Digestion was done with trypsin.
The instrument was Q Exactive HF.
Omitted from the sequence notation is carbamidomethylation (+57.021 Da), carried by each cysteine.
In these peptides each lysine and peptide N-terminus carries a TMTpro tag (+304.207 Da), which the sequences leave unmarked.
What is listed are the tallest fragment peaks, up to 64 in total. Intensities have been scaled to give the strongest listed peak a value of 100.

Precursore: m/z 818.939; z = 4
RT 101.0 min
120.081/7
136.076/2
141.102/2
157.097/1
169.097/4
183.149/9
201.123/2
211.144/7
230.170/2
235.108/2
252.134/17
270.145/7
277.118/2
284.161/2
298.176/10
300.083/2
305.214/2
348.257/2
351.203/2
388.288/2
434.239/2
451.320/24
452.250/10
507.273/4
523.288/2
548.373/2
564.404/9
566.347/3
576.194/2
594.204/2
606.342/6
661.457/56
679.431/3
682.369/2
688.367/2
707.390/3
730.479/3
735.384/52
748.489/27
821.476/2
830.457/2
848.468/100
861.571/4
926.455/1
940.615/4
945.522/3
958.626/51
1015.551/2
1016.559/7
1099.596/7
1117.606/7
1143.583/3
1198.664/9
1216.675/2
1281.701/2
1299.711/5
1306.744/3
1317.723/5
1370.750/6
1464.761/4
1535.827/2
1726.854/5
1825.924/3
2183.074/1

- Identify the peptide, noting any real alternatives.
  1) SDVEIPATVTAFSFEDDSVPLSPLK, 0.99

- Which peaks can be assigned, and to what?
  451.320 y_1 +K, 564.404 y_2 +L, 661.457 y_3 +P, 748.489 y_4 +S, 861.571 y_5 +L, 958.626 y_6 +P, 507.273 b_2 +SD, 606.342 b_3 +V, 735.384 b_4 +E, 848.468 b_5 +I, 945.522 b_6 +P, 1016.559 b_7 +A, 1117.606 b_8 +T, 1216.675 b_9 +V, 1317.723 b_10 +T, 1535.827 b_12 +AF, 730.479 y_4-18, 940.615 y_6-18, 830.457 b_5-18, 1099.596 b_8-18, 1198.664 b_9-18, 1299.711 b_10-18, 1370.750 b_11-18, 707.390 a_4, 141.102 PA-28 internal, 169.097 PA internal, 183.149 IP-28 internal, 201.123 TV internal, 211.144 IP internal, 235.108 FS internal, 252.134 PAT-18 internal, 270.145 PAT internal, 277.118 FE internal, 284.161 SVP internal, 298.176 PLS internal, 120.081 Imm-F, 305.214 intact tag

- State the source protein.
  Gamma-adducin (Add3, Q62847), residues 402 to 426.

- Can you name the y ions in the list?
  y1, y2, y3, y4, y5 and y6.

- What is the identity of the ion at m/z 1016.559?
  Peak at m/z 1016.559, assigned b_7: the first 7 residues (SDVEIPA), charge 1+.

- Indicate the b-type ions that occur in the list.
  b2, b3, b4, b5, b6, b7, b8, b9, b10 and b12.